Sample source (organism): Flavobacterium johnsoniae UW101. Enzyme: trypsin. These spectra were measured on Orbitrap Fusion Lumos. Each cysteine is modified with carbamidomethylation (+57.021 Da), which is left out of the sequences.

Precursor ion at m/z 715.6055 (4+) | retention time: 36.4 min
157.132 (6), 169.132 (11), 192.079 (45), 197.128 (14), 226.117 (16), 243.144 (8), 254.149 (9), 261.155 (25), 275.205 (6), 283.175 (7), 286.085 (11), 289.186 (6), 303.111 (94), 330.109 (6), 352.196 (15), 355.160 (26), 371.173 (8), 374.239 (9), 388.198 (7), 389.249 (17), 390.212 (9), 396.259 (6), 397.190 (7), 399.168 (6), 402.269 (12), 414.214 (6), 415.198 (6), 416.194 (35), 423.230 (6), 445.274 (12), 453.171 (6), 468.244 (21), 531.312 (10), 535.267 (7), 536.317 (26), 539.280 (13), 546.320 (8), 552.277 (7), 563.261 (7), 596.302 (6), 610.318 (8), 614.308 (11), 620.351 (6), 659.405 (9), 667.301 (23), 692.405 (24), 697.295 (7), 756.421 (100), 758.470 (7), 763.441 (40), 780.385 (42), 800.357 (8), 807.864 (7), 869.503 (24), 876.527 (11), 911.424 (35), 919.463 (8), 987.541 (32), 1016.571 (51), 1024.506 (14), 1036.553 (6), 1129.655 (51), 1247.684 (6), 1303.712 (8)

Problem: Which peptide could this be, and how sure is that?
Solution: TLHAEDLMICDEKGPLCIAGVFGGKK [very strong]

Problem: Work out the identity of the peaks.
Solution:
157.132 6 ?
169.132 11 ?
192.079 45 ?
197.128 14 b2-18
226.117 16 ?
243.144 8 GGK internal
254.149 9 ?
261.155 25 ?
275.205 6 y2
283.175 7 KGP internal
286.085 11 ?
289.186 6 ?
303.111 94 ?
330.109 6 ?
352.196 15 b3
355.160 26 ?
371.173 8 PLC internal
374.239 9 ?
388.198 7 ?
389.249 17 y4
390.212 9 FGGK internal
396.259 6 KGPL internal
397.190 7 ?
399.168 6 ?
402.269 12 ?
414.214 6 ?
415.198 6 ?
416.194 35 ?
423.230 6 b4
445.274 12 ?
453.171 6 HAED internal
468.244 21 ?
531.312 10 ?
535.267 7 ?
536.317 26 y5
539.280 13 ?
546.320 8 ?
552.277 7 b5
563.261 7 ?
596.302 6 ?
610.318 8 ?
614.308 11 ?
620.351 6 ?
659.405 9 ?
667.301 23 b6
692.405 24 y7
697.295 7 ?
756.421 100 ?
758.470 7 ?
763.441 40 y8
780.385 42 b7
800.357 8 ?
807.864 7 ?
869.503 24 ?
876.527 11 y9
911.424 35 b8
919.463 8 ?
987.541 32 ?
1016.571 51 ?
1024.506 14 b9
1036.553 6 y10
1129.655 51 ?
1247.684 6 ?
1303.712 8 y13